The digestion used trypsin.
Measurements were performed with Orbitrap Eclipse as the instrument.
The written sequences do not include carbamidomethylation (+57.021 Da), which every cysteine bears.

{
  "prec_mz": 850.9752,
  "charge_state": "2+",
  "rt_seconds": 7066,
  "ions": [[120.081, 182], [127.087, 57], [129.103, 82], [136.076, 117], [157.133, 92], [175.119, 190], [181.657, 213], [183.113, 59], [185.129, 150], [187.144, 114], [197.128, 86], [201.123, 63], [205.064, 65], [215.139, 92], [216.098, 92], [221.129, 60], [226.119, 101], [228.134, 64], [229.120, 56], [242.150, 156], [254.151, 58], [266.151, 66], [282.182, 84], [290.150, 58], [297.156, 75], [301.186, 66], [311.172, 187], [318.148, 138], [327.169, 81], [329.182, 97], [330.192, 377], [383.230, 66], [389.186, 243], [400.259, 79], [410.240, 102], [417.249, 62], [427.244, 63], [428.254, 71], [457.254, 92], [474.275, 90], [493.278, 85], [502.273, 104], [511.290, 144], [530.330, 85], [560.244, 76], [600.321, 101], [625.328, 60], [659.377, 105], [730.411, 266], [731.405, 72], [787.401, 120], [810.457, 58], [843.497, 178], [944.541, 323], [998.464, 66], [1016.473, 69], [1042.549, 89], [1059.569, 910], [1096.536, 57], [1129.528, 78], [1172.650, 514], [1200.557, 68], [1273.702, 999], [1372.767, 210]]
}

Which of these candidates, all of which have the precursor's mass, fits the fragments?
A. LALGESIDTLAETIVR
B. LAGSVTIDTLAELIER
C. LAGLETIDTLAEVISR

Answer: B
Matches among the b and y ions: 2 for A, 15 for B and 5 for C.

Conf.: 99%
Ions assigned:
y11: 1273.70
y9: 1059.57
y10: 1172.65
y8: 944.54
y6: 730.41
y12: 1372.77
y1: 175.12
b4-H2O: 311.17
y7: 843.50
b3: 242.15
b2: 185.13
b6-H2O: 511.29
internal TI-CO: 187.14
y5: 659.38
b5-H2O: 410.24
b4: 329.18
internal TI: 215.14
a2: 157.13
internal AGS: 216.10
y9-NH3: 1042.55
internal TI-H2O: 197.13
y4: 530.33
a5: 400.26
b5: 428.25
a4: 301.19
internal VT: 201.12
y3: 417.25
internal VT-H2O: 183.11
internal ID: 229.12